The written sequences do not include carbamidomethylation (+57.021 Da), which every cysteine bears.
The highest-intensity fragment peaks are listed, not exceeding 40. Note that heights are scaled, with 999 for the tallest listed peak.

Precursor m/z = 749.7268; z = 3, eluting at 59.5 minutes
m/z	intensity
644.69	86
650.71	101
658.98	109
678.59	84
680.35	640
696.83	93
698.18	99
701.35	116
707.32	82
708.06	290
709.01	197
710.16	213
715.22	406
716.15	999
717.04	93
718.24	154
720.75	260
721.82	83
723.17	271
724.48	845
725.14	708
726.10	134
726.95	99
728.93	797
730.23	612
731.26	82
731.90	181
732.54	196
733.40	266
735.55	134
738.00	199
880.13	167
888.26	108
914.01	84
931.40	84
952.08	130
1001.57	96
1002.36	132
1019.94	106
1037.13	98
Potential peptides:
1. LNRLNSVVGEYANACLQVAR	90%
Formula: C95H159N31O30S | Calculated mass: 2246.1590 Da | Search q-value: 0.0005 | Order taken from the database: L1-A12, A14-L16, V18-A19
Ions assigned: y8 at 931.40 | b12²⁺ at 658.98 | b13²⁺ at 716.15 | b16²⁺ at 888.26 | b17²⁺ at 952.08 | b19²⁺ at 1037.13 | b6-H2O at 680.35 | b18²⁺ or y18-H2O²⁺ at 1001.57

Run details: The peptides come from proteins digested with trypsin. Fragmentation by CID. MS2 resolution: low (0.5 m/z tolerance).